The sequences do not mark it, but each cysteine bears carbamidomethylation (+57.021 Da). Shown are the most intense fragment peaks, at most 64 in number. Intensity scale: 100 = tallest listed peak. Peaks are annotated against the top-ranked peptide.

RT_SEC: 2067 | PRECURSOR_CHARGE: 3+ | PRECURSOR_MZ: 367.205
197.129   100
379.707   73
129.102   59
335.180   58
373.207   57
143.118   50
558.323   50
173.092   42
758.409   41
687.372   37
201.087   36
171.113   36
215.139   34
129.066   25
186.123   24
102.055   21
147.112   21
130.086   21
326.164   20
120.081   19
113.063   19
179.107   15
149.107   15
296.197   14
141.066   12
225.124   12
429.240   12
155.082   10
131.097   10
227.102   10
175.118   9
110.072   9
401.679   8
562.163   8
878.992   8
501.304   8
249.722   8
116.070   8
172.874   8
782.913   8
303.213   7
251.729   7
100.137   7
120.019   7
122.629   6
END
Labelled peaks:
147.112: y1+
373.207: y3+
501.304: y4+
558.323: y5+
687.372: y6+
758.409: y7+
379.707: y7++
429.240: y8++
129.102: y1-H2O+
130.086: y1-NH3+
335.180: y6-H2O++
225.124: b2-H2O+
102.055: a1+
215.139: a2+
143.118: VA-CO internal
171.113: VA internal
173.092: AE-CO internal
186.123: GK internal
201.087: AE internal
227.102: PE internal
Peptide: ELVAEGKPEK
Match probability: 0.99
Modified residues: none; Calculated monoisotopic mass: 1098.5921 Da; Explained intensity: 66%; Bond coverage: 7 of 9; Measured neutral mass: 1098.593 Da; Order not shown by the fragments: E1-L2, P8-E9

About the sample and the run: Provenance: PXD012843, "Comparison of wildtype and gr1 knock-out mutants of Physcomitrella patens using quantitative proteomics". Derived from Physcomitrium patens. Experimental condition: material: protonema; treatment: low light; mixed genotypes: wild type background (plastid roGFP2 sensor line) and gr1 knockout. Protease used: trypsin. Fragment spectra were generated by HCD and measured on Q Exactive.